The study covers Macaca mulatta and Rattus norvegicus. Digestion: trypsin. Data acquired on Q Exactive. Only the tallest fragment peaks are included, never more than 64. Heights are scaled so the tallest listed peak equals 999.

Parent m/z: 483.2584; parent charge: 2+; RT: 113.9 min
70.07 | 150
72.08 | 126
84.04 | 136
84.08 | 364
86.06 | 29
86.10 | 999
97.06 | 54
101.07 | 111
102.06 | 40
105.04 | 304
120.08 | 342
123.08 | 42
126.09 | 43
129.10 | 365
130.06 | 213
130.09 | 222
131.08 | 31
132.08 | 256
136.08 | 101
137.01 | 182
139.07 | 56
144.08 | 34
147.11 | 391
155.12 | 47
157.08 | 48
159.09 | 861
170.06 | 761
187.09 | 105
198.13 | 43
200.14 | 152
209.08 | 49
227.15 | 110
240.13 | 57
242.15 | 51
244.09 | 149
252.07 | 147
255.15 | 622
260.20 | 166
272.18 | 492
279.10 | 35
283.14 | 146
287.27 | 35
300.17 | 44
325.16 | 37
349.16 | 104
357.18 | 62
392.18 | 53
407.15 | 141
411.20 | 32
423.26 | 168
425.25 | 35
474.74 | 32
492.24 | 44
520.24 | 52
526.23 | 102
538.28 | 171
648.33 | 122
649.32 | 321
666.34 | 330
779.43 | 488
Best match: WLQDYLK (99%)
Molecular formula: C47H68N10O12; Backbone bonds with an ion: 6 of 6; Observed mass: 964.502 Da; Stretches of unproven order: none
Annotated peaks: 147.11 -> y_1, 260.20 -> y_2, 423.26 -> y_3, 538.28 -> y_4, 666.34 -> y_5, 779.43 -> y_6, 300.17 -> b_2, 129.10 -> y_1-H2O, 130.09 -> y_1-NH3, 648.33 -> y_5-H2O, 649.32 -> y_5-NH3, 325.16 -> y_5-NH3(2+), 411.20 -> b_3-NH3, 526.23 -> b_4-NH3, 272.18 -> a_2, 474.74 -> prec-NH3(2+), 242.15 -> LQ internal, 244.09 -> QD internal, 279.10 -> DY internal, 357.18 -> LQD internal, 392.18 -> DYL internal, 407.15 -> QDY internal, 520.24 -> LQDY internal, 84.04 -> immonium Q-NH3, 84.08 -> immonium K-NH3, 86.10 -> immonium L/I, 101.07 -> immonium Q, 136.08 -> immonium Y, 159.09 -> immonium W